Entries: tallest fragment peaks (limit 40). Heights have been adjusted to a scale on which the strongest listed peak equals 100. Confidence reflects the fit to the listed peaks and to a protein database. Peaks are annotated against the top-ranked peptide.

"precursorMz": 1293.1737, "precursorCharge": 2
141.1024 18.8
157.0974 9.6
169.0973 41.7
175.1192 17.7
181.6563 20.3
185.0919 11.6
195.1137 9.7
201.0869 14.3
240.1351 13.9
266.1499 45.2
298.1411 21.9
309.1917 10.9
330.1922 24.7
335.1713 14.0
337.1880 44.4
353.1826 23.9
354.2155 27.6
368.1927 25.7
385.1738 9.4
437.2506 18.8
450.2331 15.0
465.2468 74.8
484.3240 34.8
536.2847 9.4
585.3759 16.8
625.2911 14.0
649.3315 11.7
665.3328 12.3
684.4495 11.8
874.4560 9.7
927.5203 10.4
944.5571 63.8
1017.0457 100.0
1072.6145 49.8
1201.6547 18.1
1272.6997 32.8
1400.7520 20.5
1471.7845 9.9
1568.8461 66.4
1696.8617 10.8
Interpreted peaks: 175.1192 [y1], 484.3240 [y4], 585.3759 [y5], 684.4495 [y6], 944.5571 [y8], 1072.6145 [y10], 1201.6547 [y11], 1272.6997 [y12], 1400.7520 [y14], 1471.7845 [y15], 1568.8461 [y16], 1017.0457 [y21^2+], 201.0869 [b2], 298.1411 [b3], 927.5203 [y8-NH3], 141.1024 [internal PA-CO], 157.0974 [internal PS-CO], 169.0973 [internal PA], 185.0919 [internal PS], 195.1137 [internal PP], 240.1351 [internal PAA], 266.1499 [internal PAP], 337.1880 [internal PPAA], 353.1826 [internal PAPS], 368.1927 [internal PAAQ], 450.2331 [internal PAPSP], 465.2468 [internal PPAAQ], 536.2847 [internal PAAQPA]
Candidate peptides:
1) AEPAPSPPAAQPAGAAEGAPYVTPLVR (0.99)
Mods: none; Formula: C116H181N31O36; Theoretical neutral mass: 2584.3286 Da; Error: +1.7 ppm; Share of listed intensity explained: 82%; Bonds covered: 14 of 26; Protein: Dihydrolipoyllysine-residue acetyltransferase component of pyruvate dehydrogenase complex (dlaT, P9WIS7); Location: 223-249; Protein's organism: Mycobacterium tuberculosis; Neutral mass: 2584.333 Da; Order taken from the database: A1-E2, A4-S6, P7-Q11, G14-A15, G18-A19, P20-Y21, P24-V26

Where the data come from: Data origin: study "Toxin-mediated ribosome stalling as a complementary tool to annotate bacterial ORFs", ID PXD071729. The sample was taken from Mycobacterium tuberculosis H37Rv. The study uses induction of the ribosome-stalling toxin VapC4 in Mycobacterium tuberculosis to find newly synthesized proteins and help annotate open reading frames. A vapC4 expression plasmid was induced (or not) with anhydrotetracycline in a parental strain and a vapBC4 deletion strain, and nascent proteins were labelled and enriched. enzyme=trypsin. Mass spectrometer: Orbitrap Eclipse.